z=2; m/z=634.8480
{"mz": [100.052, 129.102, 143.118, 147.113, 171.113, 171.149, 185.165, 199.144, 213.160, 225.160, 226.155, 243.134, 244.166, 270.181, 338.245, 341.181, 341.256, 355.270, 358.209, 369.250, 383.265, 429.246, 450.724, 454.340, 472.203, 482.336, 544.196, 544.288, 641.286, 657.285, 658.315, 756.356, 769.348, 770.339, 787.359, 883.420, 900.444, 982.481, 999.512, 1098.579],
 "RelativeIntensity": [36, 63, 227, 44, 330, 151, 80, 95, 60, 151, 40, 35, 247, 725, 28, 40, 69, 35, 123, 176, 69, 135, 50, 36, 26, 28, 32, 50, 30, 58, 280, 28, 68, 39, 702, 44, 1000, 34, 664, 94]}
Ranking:
#1 GLVVLENDANPK - very strong
Formula: C55H93N15O19
Theoretical neutral mass: 1267.6772 Da
Explained intensity: 92%
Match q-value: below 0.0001
Protein's organism: Cellulophaga lytica
Neutral mass: 1267.681 Da
Assigned peaks:
- y8, 900.44
- b3, 270.18
- y7, 787.36
- y9, 999.51
- b2, 171.11
- y6, 658.32
- y2, 244.17
- a2, 143.12
- b4, 369.25
- int. VV-CO, 171.15
- y4, 429.25
- y3, 358.21
- int. VV, 199.14
- y10, 1098.58
- int. LV-CO, 185.17
- a4, 341.26
- y7-H2O, 769.35
- y1-H2O, 129.10
- int. LV, 213.16
- y8^2, 450.72
- y8-NH3, 883.42
- y1, 147.11
- y3-NH3, 341.18
- y2-H2O, 226.16
- y7-NH3, 770.34
- a5, 454.34
- int. LE, 243.13
- y9-NH3, 982.48
- y6-NH3, 641.29
- b5, 482.34
- int. LEND, 472.20

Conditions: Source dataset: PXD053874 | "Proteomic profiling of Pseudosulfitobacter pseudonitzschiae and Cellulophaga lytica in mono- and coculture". The study's record names Cellulophaga lytica and Pseudosulfitobacter pseudonitzschiae. Proteins were proteolysed with trypsin. The spectra come from Orbitrap Exploris 480, and fragmentation was by HCD.